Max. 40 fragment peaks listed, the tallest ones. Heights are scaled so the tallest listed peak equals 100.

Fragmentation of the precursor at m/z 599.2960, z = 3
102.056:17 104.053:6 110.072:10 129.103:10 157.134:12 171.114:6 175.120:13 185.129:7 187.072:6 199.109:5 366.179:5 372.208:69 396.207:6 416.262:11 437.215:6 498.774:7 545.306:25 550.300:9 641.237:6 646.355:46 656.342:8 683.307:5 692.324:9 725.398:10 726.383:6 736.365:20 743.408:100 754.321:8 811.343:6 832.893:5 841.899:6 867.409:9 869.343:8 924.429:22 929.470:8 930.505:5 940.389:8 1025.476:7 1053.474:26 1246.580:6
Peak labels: 102.056 is immonium E | 104.053 is immonium M | 110.072 is immonium H | 157.134 is a(2)+ | 171.114 is int. PT-CO | 175.120 is y(1)+ | 185.129 is b(2)+ | 187.072 is int. AD | 199.109 is int. PT | 366.179 is int. DIH | 372.208 is y(6)++ | 416.262 is y(3)+ | 437.215 is int. ADIH | 545.306 is y(4)+ | 550.300 is b(5)+ | 646.355 is y(5)+ | 692.324 is y(12)++ | 725.398 is y(6)-H2O+ | 726.383 is y(6)-NH3+ | 736.365 is b(7)+ | 743.408 is y(6)+ | 832.893 is y(15)-H2O++ | 841.899 is y(15)++ | 867.409 is b(8)+ | 924.429 is b(9)+ | 929.470 is y(8)+ | 1025.476 is a(10)+ | 1053.474 is b(10)+ | 1246.580 is y(11)+
Proposed peptides: {"LADIHGEMGEPTEQLR": 0.99}
PTMs: none
Elemental formula: C75H122N22O27S
Share of listed intensity explained: 86%
Cleavages seen: 12 of 15
Source protein: TPR domain protein/response regulator receiver domain protein (DVU_2937, Q727B8)
Residues: 230-245
Protein's organism: Nitratidesulfovibrio vulgaris
Neutral mass: 1794.866 Da
Residues whose order the peaks leave open: D3-I4, G6-E7, Q14-L15

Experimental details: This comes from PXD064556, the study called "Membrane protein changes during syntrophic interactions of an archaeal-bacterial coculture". The study covers Nitratidesulfovibrio vulgaris str. Hildenborough and Methanococcus maripaludis S2. The sample: material: whole cells; medium: CCMA medium, anaerobic, 37 °C; time: stationary phase. Protein cleavage by trypsin. Spectra were acquired by HCD fragmentation; the instrument was Orbitrap Exploris 480.